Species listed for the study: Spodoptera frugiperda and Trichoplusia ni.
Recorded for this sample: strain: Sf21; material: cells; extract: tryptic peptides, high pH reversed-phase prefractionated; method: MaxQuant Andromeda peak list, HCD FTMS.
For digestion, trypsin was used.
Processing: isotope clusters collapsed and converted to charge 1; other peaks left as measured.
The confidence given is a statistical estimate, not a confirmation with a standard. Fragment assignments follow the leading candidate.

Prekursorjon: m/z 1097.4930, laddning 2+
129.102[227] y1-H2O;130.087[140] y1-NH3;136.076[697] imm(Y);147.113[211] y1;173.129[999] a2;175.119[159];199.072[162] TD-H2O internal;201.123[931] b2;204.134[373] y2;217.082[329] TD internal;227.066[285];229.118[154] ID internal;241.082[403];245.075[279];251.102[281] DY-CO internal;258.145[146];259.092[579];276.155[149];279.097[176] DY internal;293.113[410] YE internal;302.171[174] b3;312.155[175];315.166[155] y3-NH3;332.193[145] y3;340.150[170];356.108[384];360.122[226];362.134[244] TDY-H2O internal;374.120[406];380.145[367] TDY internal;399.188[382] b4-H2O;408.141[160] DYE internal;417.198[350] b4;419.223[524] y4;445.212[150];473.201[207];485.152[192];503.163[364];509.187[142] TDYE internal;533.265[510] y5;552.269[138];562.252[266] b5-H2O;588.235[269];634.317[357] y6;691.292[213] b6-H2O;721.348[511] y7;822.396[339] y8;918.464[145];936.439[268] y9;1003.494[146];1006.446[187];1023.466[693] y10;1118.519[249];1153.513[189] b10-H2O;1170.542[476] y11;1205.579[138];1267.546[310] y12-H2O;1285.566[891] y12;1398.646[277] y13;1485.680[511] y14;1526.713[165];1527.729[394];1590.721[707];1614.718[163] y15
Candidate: SLTDYESIDFSNTSTNSQGK (confidence 99%)
Mods: none | Chemical formula: C91H140N24O39 | Calculated monoisotopic mass: 2192.9710 Da | Error: +0.2 ppm | Intensity explained: 67% | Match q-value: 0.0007 | Neutral mass: 2192.971 Da | Order not fixed by the main ion series: S1-L2